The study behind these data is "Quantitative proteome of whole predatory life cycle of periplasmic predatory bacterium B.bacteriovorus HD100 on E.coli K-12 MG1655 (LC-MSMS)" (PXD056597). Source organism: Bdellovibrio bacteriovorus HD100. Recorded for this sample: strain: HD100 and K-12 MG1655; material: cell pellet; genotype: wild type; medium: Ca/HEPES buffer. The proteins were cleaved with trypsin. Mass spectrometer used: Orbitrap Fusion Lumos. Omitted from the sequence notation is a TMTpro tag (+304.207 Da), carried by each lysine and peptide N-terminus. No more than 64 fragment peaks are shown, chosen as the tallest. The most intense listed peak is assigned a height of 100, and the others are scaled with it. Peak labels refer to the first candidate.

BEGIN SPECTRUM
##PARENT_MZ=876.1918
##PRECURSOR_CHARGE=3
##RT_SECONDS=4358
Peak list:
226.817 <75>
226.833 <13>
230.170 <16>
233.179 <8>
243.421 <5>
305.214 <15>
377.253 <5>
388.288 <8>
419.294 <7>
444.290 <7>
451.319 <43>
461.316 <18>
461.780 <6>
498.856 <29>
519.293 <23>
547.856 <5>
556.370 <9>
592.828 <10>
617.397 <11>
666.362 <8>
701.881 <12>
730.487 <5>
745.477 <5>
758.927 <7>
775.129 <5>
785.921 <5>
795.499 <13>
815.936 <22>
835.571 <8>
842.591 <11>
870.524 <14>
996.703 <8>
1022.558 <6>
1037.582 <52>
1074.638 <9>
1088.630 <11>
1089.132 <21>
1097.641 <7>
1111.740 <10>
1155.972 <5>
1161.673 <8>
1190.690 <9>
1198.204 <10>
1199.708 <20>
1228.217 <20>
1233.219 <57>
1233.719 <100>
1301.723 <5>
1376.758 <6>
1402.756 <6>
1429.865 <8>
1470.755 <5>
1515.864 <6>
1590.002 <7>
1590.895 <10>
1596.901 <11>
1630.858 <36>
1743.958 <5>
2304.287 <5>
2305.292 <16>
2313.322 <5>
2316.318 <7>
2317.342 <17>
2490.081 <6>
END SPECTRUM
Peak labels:
305.21 → cleaved tag
451.32 → y1
461.32 → b1
461.78 → b5 2+
498.86 → y3 2+
519.29 → b6 2+
547.86 → y4-NH3 2+
556.37 → y4 2+
592.83 → b7 2+
666.36 → b8 2+
701.88 → b9 2+
795.50 → y8 2+
815.94 → b11 2+
870.52 → parent-NH3 3+
996.70 → y3
1037.58 → b6
1088.63 → b13 2+
1089.13 → b13 2+ 13C
1111.74 → y4
1402.76 → b9
1590.00 → y8
1630.86 → b11
1743.96 → b12
Assignment: RPQHVDFFALDLKK, 99%
Modifications: only the fixed ones
Chemical formula: C104[13C]21H199N25[15N]6O29
Precursor error: -1.6 ppm
Intensity explained: 41%
Bond coverage: 10 of 13
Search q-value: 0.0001
Protein: Large ribosomal subunit protein bL25 (rplY, Q6MJR4)
Taxon: Bdellovibrio bacteriovorus
Order not fixed by the main ion series: P2-V5